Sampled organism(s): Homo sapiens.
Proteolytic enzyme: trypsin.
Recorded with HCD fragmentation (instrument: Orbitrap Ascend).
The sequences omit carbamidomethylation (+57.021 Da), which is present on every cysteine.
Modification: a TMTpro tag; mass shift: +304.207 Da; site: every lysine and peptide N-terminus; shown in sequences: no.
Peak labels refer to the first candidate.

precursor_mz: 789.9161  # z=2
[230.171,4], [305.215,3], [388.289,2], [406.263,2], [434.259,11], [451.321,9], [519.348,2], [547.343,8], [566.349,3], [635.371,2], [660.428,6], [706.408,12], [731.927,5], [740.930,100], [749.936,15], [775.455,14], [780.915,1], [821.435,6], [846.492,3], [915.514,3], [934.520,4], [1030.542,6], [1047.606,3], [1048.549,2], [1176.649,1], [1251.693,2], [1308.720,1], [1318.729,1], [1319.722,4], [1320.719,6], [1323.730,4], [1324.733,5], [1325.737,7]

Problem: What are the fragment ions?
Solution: 451.321: y1, 566.349: y2, 434.259: b1, 547.343: b2, 660.428: b3, 775.455: b4, 846.492: b5, 635.371: y3-H3PO4, 706.408: y4-H3PO4, 821.435: y5-H3PO4, 934.520: y6-H3PO4, 1047.606: y7-H3PO4, 915.514: b6-H3PO4, 1030.542: b7-H3PO4, 406.263: a1, 519.348: a2, 740.930: precursor-H3PO4++, 780.915: precursor-H2O++, 305.215: cleaved tag

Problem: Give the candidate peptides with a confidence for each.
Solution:
1. EIIDAS[Phospho]DK, 99%

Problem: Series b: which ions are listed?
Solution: b1, b2, b3, b4 and b5.

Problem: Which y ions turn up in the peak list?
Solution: y1 and y2.

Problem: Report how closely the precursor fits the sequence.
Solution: The mass error is -1.4 ppm, as the calculated m/z is 789.9172.